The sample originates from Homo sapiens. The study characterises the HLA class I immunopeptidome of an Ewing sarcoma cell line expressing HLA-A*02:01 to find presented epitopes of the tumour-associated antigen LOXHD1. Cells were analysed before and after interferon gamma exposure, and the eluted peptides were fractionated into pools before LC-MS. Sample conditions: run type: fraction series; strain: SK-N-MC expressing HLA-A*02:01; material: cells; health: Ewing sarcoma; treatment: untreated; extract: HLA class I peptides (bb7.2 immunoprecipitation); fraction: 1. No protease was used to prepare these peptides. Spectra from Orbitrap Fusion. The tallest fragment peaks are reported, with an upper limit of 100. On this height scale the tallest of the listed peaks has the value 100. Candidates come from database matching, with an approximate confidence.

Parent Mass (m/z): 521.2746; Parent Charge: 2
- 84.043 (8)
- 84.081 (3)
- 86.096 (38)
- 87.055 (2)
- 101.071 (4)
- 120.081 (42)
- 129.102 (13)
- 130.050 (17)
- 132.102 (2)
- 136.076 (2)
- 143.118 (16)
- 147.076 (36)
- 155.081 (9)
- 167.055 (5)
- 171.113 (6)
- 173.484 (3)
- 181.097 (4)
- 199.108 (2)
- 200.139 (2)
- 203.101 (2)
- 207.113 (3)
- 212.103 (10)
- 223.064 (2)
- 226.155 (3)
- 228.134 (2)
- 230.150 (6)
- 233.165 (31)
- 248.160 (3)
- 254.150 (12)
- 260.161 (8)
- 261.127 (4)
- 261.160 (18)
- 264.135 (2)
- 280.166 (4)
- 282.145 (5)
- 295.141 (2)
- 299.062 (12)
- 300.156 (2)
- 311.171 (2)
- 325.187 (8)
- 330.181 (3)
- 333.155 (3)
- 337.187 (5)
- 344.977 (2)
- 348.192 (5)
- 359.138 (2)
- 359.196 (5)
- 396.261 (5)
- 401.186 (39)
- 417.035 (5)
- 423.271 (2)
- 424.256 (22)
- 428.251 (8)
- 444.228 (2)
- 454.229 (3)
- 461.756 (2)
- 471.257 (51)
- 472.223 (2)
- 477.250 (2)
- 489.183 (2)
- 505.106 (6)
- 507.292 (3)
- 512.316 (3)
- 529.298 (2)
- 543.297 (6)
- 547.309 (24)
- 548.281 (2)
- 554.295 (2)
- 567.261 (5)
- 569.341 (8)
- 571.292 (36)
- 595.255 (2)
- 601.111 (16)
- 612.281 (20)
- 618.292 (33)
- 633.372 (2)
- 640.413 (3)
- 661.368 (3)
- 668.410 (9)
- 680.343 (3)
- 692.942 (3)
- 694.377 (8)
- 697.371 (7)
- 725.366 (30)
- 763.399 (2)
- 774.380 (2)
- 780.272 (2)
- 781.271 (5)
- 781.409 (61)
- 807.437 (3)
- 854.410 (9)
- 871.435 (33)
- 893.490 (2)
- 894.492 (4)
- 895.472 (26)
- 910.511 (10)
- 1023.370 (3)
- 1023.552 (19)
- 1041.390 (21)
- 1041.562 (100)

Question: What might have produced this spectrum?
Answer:
1. GLPGVM(ox)PNIQ (very high, 99%)

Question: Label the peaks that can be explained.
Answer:
ion	m/z
y4	471.26
int PGVM(ox)	401.19
L/I immonium	86.10
y1	147.08
b6	571.29
y8	871.44
y5	618.29
b9	895.47
b5	424.26
int PGVM(ox)PN	612.28
y1-NH3	130.05
a2	143.12
int PGV	254.15
y8-NH3	854.41
Q-NH3 immonium	84.04
y2	260.16
b4	325.19
b2	171.11
a6	543.30
a5	396.26
Q immonium	101.07
y8-CH4SO	807.44
b6-CH4SO	507.29
y4-NH3	454.23
int M(ox)PNI	472.22
int M(ox)PN	359.14
y5-CH4SO	554.30
N immonium	87.06
y7	774.38